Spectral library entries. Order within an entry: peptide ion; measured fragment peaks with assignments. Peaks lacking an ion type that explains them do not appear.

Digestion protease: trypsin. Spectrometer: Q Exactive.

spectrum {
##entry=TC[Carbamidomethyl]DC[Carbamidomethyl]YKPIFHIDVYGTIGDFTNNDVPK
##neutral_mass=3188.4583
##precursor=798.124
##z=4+
# m/e	Int.	label
1952.851	24	b16-H2O+
1812.800	11	b14+
1649.736	35	b13+
1550.677	100	b12+
1322.560	20	b10+
1106.497	7	y10+
935.423	6	b15++
787.389	24	y7+
723.383	7	int. PIFHID
686.344	16	y6+
537.146	6	b4+
445.167	6	int. TNND
377.112	11	b3+
262.086	15	b2+
244.166	67	y2+
226.155	11	y2-H2O+
215.139	33	int. TI
187.144	5	int. TI-CO
147.113	19	y1+
136.076	24	immonium Y
130.086	15	y1-NH3+
129.103	27	y1-H2O+
120.081	74	immonium F
110.072	20	immonium H
}
ID confidence: 99%

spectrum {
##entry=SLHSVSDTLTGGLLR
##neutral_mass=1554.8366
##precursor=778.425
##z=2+
# m/e	Int.	label
1355.727	4	y13+
1337.711	19	y13-H2O+
1218.670	66	y12+
1131.637	30	y11+
1032.563	53	y10+
945.529	9	y9+
830.507	30	y8+
729.455	4	y7+
678.365	5	y13++
616.376	5	y6+
506.276	4	b5-H2O+
425.213	8	b4+
407.202	11	b4-H2O+
338.181	30	b3+
320.171	20	b3-H2O+
227.175	23	int. LL
225.098	22	int. HS
215.138	5	int. TL
207.087	4	int. HS-H2O
199.180	45	int. LL-CO
175.119	15	y1+
173.128	9	a2+
110.071	100	immonium H
}
ID confidence: 99%

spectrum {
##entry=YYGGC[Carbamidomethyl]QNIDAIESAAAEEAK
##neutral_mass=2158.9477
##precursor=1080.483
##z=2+
# m/e	Int.	label
1559.751	7	y15+
1542.731	13	y15-NH3+
1431.701	38	y14+
1317.656	40	y13+
1204.567	100	y12+
1186.560	6	y12-H2O+
1089.542	57	y11+
1018.506	39	y10+
956.395	9	b8+
905.422	71	y9+
887.410	13	y9-H2O+
843.310	8	b7+
826.282	10	b7-NH3+
776.380	43	y8+
729.271	8	b6+
689.346	17	y7+
618.310	39	y6+
547.273	38	y5+
476.236	20	y4+
403.140	10	int. C[Carbamidomethyl]QN
401.167	6	int. AAEE
347.192	10	y3+
330.129	6	int. AEE
329.182	14	y3-H2O+
327.134	12	b2+
299.139	25	a2+
289.097	10	int. C[Carbamidomethyl]Q
275.081	13	int. GGC[Carbamidomethyl]
218.150	14	y2+
}
ID confidence: 99%

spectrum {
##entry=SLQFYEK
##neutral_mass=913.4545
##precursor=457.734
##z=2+
# m/e	Int.	label
714.342	4	y5+
697.317	17	y5-NH3+
696.331	6	y5-H2O+
586.285	8	y4+
568.239	2	int. QFYE
439.218	13	y3+
311.137	1	int. FY
293.113	5	int. YE
283.142	9	int. FY-CO
265.118	3	int. YE-CO
258.144	14	y2-H2O+
201.123	10	b2+
183.112	2	b2-H2O+
173.128	100	a2+
147.112	17	y1+
136.075	41	immonium Y
130.086	12	y1-NH3+
120.081	35	immonium F
102.055	3	immonium E
}
ID confidence: 99%

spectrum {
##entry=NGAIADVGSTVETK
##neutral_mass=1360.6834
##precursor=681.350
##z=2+
# m/e	Int.	label
1006.506	26	y10+
935.464	16	y9+
820.433	11	y8+
721.369	20	y7+
577.313	4	y5+
476.271	5	y4+
377.202	11	y3+
359.192	20	y3-H2O+
356.190	3	b4+
248.160	19	y2+
243.108	100	b3+
226.081	27	b3-NH3+
225.097	5	b3-H2O+
215.114	18	a3+
201.122	11	int. TV
172.071	71	b2+
147.113	17	y1+
144.076	12	a2+
130.086	5	y1-NH3+
129.102	23	y1-H2O+
}
ID confidence: 99%

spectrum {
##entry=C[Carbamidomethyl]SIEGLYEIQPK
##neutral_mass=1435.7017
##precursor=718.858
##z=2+
# m/e	Int.	label
1076.552	21	y9+
947.511	45	y8+
777.411	24	y6+
485.310	13	y4+
463.218	29	int. EGLY
406.196	26	int. LYE
361.154	20	b3+
355.198	70	y3-NH3+
354.213	38	y3-H2O+
343.144	71	b3-H2O+
300.156	27	int. IEG
293.113	64	int. YE
248.070	88	b2+
244.166	99	y2+
230.060	85	b2-H2O+
220.075	100	a2+
201.124	18	int. SI
183.113	14	int. SI-H2O
173.129	30	int. SI-CO
147.113	30	y1+
136.076	86	immonium Y
133.043	63	a1+
130.087	21	y1-NH3+
129.103	37	y1-H2O+
101.071	16	immonium Q
}
ID confidence: 99%